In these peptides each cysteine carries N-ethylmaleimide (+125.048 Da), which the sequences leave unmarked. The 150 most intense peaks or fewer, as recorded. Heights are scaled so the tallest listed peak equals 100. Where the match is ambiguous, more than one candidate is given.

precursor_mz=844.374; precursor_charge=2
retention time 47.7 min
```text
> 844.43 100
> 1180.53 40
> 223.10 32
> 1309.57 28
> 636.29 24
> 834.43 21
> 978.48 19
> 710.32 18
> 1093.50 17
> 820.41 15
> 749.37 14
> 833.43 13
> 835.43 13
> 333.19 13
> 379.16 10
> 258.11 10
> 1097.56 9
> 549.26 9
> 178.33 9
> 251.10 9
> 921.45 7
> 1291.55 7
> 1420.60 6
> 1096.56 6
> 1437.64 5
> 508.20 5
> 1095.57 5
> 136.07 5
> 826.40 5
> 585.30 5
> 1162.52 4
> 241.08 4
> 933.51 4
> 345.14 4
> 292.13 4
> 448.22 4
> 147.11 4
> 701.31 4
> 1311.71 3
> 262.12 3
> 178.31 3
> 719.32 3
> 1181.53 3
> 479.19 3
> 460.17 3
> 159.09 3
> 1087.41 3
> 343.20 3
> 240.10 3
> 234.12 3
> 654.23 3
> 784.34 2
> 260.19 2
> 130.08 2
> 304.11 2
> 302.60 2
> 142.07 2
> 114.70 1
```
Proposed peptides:
  SYQESN[Deamidated]GTALSTDWK (confidence 0.99)
Elemental formula: C72H106N18O29
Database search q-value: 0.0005
What each peak is:
130.08	y1-NH3
136.07	imm(Y)
147.11	y1
159.09	imm(W)
223.10	a2
240.10	QE-H2O internal
251.10	b2
258.11	QE internal
292.13	YQ internal
304.11	STD internal
333.19	y2
345.14	QES internal
379.16	b3
448.22	y3
508.20	b4
549.26	y4
636.29	y5
710.32	y13-H2O(2+)
719.32	y13(2+)
749.37	y6
820.41	y7
921.45	y8
978.48	y9
1093.50	y10
1162.52	y11-H2O
1180.53	y11
1181.53	y11 isotope
1291.55	y12-H2O
1309.57	y12
1420.60	y13-NH3
1437.64	y13

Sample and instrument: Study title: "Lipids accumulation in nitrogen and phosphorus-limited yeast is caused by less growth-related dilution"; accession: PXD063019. Organisms in this study: Yarrowia lipolytica and Rhodotorula toruloides. Conditions of this sample: strain: IFO0880; material: cells; method: label-free data-dependent acquisition, Orbitrap Fusion Lumos. For digestion, trypsin was used. The data were collected using HCD fragmentation.